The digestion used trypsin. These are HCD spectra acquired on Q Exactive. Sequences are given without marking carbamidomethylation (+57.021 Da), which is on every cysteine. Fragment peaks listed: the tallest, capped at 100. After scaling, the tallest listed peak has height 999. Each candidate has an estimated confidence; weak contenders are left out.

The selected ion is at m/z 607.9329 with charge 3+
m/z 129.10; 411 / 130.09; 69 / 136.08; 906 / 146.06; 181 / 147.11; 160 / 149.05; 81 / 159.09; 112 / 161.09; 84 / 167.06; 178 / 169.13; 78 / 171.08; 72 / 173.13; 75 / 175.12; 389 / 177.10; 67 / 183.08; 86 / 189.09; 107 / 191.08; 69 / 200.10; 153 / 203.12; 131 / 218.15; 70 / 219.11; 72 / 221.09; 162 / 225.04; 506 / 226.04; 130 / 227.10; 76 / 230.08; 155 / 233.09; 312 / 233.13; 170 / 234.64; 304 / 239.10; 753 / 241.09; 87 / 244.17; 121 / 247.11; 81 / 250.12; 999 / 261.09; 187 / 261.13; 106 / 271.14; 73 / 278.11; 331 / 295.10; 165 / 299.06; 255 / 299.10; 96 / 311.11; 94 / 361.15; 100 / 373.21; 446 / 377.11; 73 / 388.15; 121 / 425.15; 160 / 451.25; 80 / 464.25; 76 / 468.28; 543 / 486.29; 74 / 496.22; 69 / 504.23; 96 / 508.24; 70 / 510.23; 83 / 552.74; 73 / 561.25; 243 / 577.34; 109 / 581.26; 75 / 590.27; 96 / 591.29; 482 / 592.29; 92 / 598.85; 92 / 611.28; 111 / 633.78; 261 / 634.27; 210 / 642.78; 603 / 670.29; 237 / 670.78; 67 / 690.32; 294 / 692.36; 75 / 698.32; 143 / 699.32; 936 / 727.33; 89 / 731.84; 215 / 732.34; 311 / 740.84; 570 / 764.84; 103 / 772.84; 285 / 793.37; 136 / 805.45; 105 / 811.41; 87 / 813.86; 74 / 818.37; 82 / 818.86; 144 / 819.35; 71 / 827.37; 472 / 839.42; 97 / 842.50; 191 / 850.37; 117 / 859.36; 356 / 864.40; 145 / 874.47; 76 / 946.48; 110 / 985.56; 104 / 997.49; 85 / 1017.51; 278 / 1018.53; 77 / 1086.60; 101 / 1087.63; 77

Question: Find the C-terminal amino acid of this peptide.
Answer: Arginine (R).

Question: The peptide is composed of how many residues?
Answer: Number of residues: 13.

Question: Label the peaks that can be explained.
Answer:
| m/z | ion |
|---|---|
| 175.12 | y_1 |
| 468.28 | y_3 |
| 234.64 | y_3 2+ |
| 504.23 | y_7 2+ |
| 561.25 | y_8 2+ |
| 642.78 | y_9 2+ |
| 699.32 | y_10 2+ |
| 772.84 | y_11 2+ |
| 278.11 | b_2 |
| 425.15 | b_3 |
| 451.25 | y_3-NH3 |
| 827.37 | y_6-NH3 |
| 552.74 | y_8-NH3 2+ |
| 633.78 | y_9-H2O 2+ |
| 634.27 | y_9-NH3 2+ |
| 690.32 | y_10-H2O 2+ |
| 740.84 | y_11-CH4SO 2+ |
| 261.09 | b_2-NH3 |
| 361.15 | b_3-CH4SO |
| 250.12 | a_2 |
| 377.11 | internal CTD |
| 136.08 | Imm-Y |

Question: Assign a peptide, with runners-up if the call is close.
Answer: NYM(+15.99)IYNYCTDHRR [0.99]

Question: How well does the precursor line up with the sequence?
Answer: The calculated m/z is 607.9314, so the error is +2.5 ppm.

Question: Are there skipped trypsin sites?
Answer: 1, namely after R12.

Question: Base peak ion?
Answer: m/z 250.12 is labelled a_2, which refers to the first 2 residues (NY), charge 1+, minus CO.

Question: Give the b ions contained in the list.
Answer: b2 and b3.